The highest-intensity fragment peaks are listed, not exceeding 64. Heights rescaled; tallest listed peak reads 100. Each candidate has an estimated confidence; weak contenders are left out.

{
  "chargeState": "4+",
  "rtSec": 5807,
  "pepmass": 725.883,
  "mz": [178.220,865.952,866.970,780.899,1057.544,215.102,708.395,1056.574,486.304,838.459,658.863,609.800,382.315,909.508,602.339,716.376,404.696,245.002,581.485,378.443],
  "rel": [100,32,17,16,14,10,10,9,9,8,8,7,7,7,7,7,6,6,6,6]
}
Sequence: VDMDKLLGGQIGLEDFIFAHVK[+114.0429]GQR
Confidence: 0.90
Protein's organism: Homo sapiens
Assigned peaks: 215.102 b2, 602.339 y4, 658.863 y10++, 716.376 y11++, 780.899 y12++, 838.459 y6, 865.952 y14++, 909.508 y7, 1056.574 y8, 1057.544 b10

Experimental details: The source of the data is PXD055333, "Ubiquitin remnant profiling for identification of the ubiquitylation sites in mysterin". Species of origin: Homo sapiens. Sample conditions: strain: HEK293T; material: cells; genotype: mysterin RZ finger mutant (H4509A) overexpression; extract: K-ε-GG ubiquitin remnant peptide enrichment. The protein sample was treated with trypsin for digestion. Fragmentation by HCD; spectra measured on Orbitrap Fusion Lumos.